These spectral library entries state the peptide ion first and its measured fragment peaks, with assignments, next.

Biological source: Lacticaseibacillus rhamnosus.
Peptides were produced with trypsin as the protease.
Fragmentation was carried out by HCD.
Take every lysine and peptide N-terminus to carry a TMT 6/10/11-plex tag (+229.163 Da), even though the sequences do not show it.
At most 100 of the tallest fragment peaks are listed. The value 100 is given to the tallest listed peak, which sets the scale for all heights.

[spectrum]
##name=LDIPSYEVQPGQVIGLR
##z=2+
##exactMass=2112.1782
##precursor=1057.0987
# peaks
> 117.457  6
> 117.512  10
> 117.568  6
> 122.823  4
> 122.829  2
> 122.838  3
> 122.843  2
> 150.464  3
> 150.616  2
> 151.637  4
> 161.578  2
> 171.428  3
> 171.538  3
> 175.119  14 <y1>
> 176.160  3
> 186.368  2
> 188.160  2
> 190.330  2
> 190.351  4
> 190.361  2
> 191.906  4
> 191.920  6
> 191.937  3
> 228.883  7
> 230.171  24 <cleaved tag>
> 248.616  2
> 250.655  5
> 250.674  4
> 274.734  2
> 283.141  4 <internal QPG>
> 314.015  2
> 315.261  7 <a1>
> 317.242  2
> 341.183  2
> 343.255  13 <b1>
> 345.226  3 <y3>
> 372.444  2
> 382.209  4 <internal VQPG>
> 386.297  3
> 402.219  4
> 417.964  2
> 441.284  3 <y4-NH3>
> 457.277  3
> 458.282  100 <b2>
> 458.322  4
> 477.201  2 <internal PSYE>
> 486.737  2
> 487.286  4
> 487.329  4
> 491.273  3
> 491.324  6
> 493.242  2
> 543.371  10 <a3>
> 571.366  39 <b3>
> 668.418  4 <b4>
> 755.454  5 <b5>
> 761.443  6
> 767.614  6
> 767.714  3
> 839.513  16 <y8>
> 852.396  4
> 918.518  3 <b6>
> 950.543  2 <y9-NH3>
> 967.575  6 <y9>
> 1019.563  3 <a7>
> 1042.602  3
> 1047.552  12 <b7>
> 1048.594  8 <p-NH3^2+>
> 1049.538  5
> 1066.643  7 <y10>
> 1146.631  8 <b8>
> 1195.681  5 <y11>
> 1274.688  14 <b9>
> 1325.334  5
> 1353.567  3
> 1358.746  2 <y12>
> 1359.774  3
> 1400.355  2
> 1427.752  2 <y13-H2O>
> 1445.777  5 <y13>
> 1525.833  3
> 1542.831  54 <y14>
> 1655.916  15
> 1656.914  18
> 1658.301  2
> 1770.947  6 <y16>
> 1771.948  9 <y16 M+1>
> 1955.068  5
> 1956.058  16
> 2032.111  4
Confidence in the match: 99%